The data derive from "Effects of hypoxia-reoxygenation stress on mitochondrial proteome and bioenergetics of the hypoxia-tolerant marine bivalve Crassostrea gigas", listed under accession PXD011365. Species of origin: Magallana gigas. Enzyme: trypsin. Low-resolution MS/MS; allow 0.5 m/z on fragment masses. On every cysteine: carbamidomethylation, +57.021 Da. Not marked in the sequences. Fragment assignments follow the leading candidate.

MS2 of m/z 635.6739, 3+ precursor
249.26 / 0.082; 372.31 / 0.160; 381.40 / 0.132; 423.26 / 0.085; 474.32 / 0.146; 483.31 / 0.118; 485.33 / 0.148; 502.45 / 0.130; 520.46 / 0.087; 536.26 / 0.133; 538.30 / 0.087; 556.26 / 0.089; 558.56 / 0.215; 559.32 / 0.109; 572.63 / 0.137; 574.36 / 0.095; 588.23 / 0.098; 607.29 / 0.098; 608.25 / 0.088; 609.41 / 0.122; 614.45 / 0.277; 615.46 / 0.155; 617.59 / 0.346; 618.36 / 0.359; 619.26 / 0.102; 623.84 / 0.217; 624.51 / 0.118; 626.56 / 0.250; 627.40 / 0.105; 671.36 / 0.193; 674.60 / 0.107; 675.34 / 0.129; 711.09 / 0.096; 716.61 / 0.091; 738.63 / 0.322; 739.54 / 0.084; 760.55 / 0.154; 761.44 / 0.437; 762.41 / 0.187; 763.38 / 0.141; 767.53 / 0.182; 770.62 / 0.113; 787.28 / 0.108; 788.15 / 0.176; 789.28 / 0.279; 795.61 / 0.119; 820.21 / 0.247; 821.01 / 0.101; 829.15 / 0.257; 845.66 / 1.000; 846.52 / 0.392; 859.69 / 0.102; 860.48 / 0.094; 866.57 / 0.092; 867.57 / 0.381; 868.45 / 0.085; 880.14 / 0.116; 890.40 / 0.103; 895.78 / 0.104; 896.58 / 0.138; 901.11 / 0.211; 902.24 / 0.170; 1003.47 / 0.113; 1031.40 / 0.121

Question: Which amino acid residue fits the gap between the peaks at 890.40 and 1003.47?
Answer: Here the gap is 113.07, a match for leucine or isoleucine (L/I) with its residue mass of 113.08.

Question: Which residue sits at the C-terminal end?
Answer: Lysine [K].

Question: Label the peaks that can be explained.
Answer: y4 = 474.32, y5 +N = 588.23, y6 +S = 675.34, y7 +N = 789.28, y15++ = 829.15, b7 = 761.44, b8 +E = 890.40, b9 +I = 1003.47, b9++ = 502.45, b13++ = 716.61, b16++ +PET = 880.14, b7 isotope = 762.41

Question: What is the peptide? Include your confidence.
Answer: TFVATLQEIINSNPETK, 90%

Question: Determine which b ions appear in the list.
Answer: b7, b8, b9, b13 and b16.

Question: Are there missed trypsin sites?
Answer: Missed sites: 0.

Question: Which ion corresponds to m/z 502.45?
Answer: The signal at m/z 502.45 is annotated b9++: the first 9 residues (TFVATLQEI), charge 2+.